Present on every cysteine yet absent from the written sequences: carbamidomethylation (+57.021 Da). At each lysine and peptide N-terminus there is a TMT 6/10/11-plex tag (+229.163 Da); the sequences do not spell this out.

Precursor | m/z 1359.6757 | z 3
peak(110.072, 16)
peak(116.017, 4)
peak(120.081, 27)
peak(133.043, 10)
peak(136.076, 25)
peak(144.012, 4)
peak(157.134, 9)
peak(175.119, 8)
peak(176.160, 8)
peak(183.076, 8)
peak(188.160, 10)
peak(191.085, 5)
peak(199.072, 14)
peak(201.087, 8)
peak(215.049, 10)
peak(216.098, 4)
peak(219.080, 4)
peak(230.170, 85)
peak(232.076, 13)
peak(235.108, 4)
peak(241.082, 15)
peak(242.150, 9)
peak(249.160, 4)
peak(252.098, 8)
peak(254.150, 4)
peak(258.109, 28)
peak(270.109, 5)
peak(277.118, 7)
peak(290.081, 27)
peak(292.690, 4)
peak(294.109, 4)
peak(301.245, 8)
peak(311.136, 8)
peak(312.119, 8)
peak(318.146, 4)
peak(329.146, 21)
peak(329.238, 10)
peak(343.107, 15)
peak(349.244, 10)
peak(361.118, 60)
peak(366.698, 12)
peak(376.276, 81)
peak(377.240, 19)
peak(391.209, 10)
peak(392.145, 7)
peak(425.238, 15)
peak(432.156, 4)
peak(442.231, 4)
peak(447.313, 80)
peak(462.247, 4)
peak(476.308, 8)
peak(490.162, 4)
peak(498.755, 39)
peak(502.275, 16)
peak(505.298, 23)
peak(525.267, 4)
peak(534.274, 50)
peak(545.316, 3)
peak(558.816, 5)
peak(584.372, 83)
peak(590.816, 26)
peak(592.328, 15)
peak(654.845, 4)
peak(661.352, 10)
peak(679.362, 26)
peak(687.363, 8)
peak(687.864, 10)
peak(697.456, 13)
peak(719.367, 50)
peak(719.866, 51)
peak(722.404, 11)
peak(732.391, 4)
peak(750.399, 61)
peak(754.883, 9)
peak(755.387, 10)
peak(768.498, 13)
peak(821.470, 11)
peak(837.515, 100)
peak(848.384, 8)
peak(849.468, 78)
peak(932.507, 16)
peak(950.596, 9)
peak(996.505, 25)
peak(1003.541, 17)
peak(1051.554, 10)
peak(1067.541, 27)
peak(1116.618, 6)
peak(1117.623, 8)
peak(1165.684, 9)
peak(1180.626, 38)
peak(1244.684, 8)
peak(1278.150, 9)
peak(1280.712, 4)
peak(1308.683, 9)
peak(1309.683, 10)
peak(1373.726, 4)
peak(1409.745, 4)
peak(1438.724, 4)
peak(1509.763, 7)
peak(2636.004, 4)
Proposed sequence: FQSSAVM[Oxidation]ALQEACESYLVGLFEDTNLCAIHAK
Assignment confidence: probable, 90%
Alternative assignments: -
Explained intensity: 56%; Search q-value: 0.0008; Organism: Mus musculus; Measured neutral mass: 4076.005 Da; Stretches of unproven order: E11-C27
Fragment matches: 110.072 (immonium H) | 120.081 (immonium F) | 133.043 (immonium C(cam)) | 136.076 (immonium Y) | 230.170 (whole tag) | 292.690 (y3 2+) | 311.136 (internal QEA-H2O) | 318.146 (internal AVM[Oxidation]) | 329.146 (internal QEA) | 343.107 (internal EAC-H2O) | 349.244 (a1) | 361.118 (internal EAC) | 376.276 (y1) | 377.240 (b1) | 392.145 (internal FED) | 442.231 (internal ALQE) | 447.313 (y2) | 490.162 (internal EACE) | 505.298 (b2) | 584.372 (y3) | 592.328 (b3) | 661.352 (b4-H2O) | 679.362 (b4) | 697.456 (y4) | 722.404 (a5) | 732.391 (b5-H2O) | 750.399 (b5) | 768.498 (y5) | 821.470 (a6) | 849.468 (b6) | 932.507 (b7-CH4SO) | 996.505 (b7) | 1003.541 (b8-CH4SO) | 1067.541 (b8) | 1180.626 (b9) | 1244.684 (b10-CH4SO) | 1308.683 (b10) | 1309.683 (b10 M+1) | 1373.726 (b11-CH4SO)

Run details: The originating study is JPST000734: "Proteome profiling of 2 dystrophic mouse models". The sample derives from Mus musculus. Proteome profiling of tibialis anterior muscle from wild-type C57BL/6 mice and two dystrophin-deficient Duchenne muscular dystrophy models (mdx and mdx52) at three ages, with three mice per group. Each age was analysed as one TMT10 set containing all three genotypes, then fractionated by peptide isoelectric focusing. The sample: strain: C57BL/6 background; material: tibialis anterior muscle; health: mixed: healthy and Duchenne muscular dystrophy models; multiplexed genotypes: wild type, mdx, mdx52 (3 mice each); fraction: IEF fraction 13. Protease: trypsin. Mass spectrometer Q Exactive, fragmentation HCD.